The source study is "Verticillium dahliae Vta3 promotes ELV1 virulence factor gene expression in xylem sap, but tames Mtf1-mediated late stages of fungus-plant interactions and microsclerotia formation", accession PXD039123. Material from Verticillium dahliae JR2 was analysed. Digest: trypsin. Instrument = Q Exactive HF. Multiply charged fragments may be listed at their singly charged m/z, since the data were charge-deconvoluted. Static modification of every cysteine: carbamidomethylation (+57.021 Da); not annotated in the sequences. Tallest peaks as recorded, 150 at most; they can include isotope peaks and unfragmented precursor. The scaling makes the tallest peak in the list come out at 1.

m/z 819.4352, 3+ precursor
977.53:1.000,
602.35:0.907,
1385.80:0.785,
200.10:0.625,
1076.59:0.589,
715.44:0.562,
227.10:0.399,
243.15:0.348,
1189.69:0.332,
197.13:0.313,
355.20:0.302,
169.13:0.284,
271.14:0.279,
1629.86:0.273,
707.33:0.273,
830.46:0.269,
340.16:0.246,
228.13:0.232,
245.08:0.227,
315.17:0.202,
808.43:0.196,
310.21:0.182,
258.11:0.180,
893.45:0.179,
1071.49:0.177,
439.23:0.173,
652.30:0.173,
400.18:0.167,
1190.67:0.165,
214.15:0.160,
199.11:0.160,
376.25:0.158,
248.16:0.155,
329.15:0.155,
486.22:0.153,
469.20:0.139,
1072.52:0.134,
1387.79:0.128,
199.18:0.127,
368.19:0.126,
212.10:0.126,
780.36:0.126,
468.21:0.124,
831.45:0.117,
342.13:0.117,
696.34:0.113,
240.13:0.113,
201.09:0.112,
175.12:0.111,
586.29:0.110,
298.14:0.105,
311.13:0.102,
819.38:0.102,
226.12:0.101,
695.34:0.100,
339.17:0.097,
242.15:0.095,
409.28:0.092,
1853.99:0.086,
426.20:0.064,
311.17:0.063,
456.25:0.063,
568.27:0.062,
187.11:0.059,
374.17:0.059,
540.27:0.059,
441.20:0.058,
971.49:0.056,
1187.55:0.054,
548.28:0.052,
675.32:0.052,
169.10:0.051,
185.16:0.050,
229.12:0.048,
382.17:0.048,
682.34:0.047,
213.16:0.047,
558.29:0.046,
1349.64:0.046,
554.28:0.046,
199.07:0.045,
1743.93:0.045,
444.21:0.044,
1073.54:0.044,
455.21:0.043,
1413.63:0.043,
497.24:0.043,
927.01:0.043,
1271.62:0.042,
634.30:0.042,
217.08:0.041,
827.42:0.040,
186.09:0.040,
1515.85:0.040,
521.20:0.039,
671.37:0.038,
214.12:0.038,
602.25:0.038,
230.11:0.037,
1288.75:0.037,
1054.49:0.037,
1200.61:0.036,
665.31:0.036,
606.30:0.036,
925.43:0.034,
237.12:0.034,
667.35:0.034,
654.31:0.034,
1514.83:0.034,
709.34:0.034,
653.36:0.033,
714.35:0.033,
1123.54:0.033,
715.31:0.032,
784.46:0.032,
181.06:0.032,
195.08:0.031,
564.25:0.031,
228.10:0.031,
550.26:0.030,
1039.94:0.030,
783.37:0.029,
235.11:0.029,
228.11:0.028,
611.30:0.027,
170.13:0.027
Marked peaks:
169.10 → internal-SV-H2O
169.13 → internal-PV-CO
170.13 → internal-PV-CO iso1
185.16 → internal-VL-CO
187.11 → internal-SV
197.13 → internal-PV
199.07 → internal-ES-H2O
199.11 → internal-EP-CO
200.10 → b3
201.09 → internal-AE
213.16 → internal-VL
214.15 → internal-QI-CO
217.08 → internal-ES
227.10 → internal-EP
228.13 → internal-VQ
229.12 → internal-ID
242.15 → internal-QI
243.15 → a4
245.08 → internal-DE
248.16 → y2
258.11 → internal-GAE
271.14 → b4
310.21 → internal-PVL
315.17 → internal-SVQ
329.15 → internal-AGAE
342.13 → internal-DEP
376.25 → y3
382.17 → b5-H2O
400.18 → b5
409.28 → internal-PVLV
441.20 → internal-DEPV
444.21 → internal-ESVQ
455.21 → internal-IDEP
456.25 → internal-VQID
469.20 → b6-H2O
486.22 → internal-QIDE
558.29 → a7
568.27 → b7-H2O
586.29 → b7
602.35 → y5
671.37 → internal-PVLVFD
696.34 → b8-H2O
714.35 → b8
715.44 → y6
827.42 → b9
830.46 → y7
925.43 → b10-NH3
927.01 → y16-H2O²⁺
977.53 → y8
1071.49 → b11
1076.59 → y9
1189.69 → y10
1288.75 → y11
1385.80 → y12
1514.83 → y13
1629.86 → y14
1853.99 → y16-NH3
Call: AAGAESVQIDEPVLVFDLPEKTK
Est. probability: 99%
Modified residues: none
Elemental formula: C110H178N26O37
Mass error: -0.3 ppm
Intensity explained: 68%
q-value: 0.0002
Species: Verticillium dahliae
Precursor neutral mass: 2455.284 Da
Order taken from the database: A1-G3, S6-V7, P19-E20, T22-K23